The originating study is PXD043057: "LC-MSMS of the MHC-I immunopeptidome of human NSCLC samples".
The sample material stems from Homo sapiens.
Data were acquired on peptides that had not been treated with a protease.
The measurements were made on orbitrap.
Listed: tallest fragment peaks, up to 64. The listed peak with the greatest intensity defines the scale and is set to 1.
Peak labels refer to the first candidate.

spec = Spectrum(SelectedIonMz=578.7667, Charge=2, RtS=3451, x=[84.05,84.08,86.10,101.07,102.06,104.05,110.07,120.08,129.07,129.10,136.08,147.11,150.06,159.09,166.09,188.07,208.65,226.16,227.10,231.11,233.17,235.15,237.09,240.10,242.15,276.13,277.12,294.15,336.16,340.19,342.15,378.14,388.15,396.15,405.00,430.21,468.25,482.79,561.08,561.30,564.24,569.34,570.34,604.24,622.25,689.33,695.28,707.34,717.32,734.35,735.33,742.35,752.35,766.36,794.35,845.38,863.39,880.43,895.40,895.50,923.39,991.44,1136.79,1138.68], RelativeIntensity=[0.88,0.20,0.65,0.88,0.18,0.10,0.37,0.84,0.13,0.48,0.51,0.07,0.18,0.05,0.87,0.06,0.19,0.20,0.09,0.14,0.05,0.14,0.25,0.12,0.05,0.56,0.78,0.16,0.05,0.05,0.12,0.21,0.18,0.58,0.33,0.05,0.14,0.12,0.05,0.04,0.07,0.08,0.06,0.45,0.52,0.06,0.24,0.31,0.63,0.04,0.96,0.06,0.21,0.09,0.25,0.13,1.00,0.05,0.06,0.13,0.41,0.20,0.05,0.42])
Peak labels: imm(E-H2O) (84.05) | imm(L/I) (86.10) | imm(Q) (101.07) | a1 (102.06) | imm(H) (110.07) | imm(F) (120.08) | y1 (166.09) | int(PE) (227.10) | int(LQ) (242.15) | y2-H2O (276.13) | y2-NH3 (277.12) | y2 (294.15) | int(PEL) (340.19) | b3-H2O (378.14) | b3 (396.15) | int(PELQ) (468.25) | b5-H2O (604.24) | b5 (622.25) | a6 (707.34) | b6-H2O (717.32) | b6 (735.33) | b7-H2O (845.38) | b7 (863.39) | y7-H2O (880.43)
Peptide call: EEHPELQQF (near certain)
Mods: none
Elemental formula: C51H73N13O18
Precursor mass error: -0.7 ppm
Share of listed intensity explained: 65%
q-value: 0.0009
Neutral mass: 1155.519 Da
Stretches of unproven order: E1-H3, P4-E5